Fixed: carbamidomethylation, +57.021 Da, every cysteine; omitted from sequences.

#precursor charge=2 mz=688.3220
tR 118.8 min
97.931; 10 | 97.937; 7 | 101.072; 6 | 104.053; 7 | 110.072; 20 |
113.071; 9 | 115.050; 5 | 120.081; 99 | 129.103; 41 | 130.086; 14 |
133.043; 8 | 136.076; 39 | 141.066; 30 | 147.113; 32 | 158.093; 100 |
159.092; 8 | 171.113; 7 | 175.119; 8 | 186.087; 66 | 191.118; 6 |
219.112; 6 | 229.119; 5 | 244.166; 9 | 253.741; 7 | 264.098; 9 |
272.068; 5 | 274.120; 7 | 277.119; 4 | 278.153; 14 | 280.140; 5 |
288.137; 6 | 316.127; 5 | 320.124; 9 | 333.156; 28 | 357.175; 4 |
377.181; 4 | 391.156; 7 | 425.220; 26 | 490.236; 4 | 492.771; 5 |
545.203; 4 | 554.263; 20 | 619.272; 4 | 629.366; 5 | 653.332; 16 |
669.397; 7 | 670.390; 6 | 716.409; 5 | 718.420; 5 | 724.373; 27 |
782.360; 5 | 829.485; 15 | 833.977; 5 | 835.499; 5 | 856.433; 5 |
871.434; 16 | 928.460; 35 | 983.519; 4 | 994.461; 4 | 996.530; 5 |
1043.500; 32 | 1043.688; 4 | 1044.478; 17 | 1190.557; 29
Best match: NAFDGFAVEFMK [almost certain]
Backbone bonds with an ion: 10 of 11 | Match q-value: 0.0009 | Protein match: protein disulfide-isomerase (NEMVEDRAFT_v1g239368, A7RMG9) | Species: Nematostella vectensis | Neutral mass: 1374.629 Da | Specificity: one end was not made by the enzyme
Peak identities:
ion	m/z
a2	158.093
imm. F	120.081
b2	186.087
y1-H2O	129.103
y8	928.460
y1	147.113
y10	1190.557
b3	333.156
y6	724.373
y3	425.220
y4	554.263
y5	653.332
y7	871.434
y1-NH3	130.086
y2	278.153
int FDG	320.124
int AV	171.113
imm. M	104.053
int AF	219.112
int AF-CO	191.118
int VE	229.119
b3-NH3	316.127
int EF	277.119

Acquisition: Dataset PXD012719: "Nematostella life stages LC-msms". The sample was sourced from Nematostella vectensis. Digestion protease: trypsin. The instrument in this experiment was Q Exactive; ions were fragmented by HCD.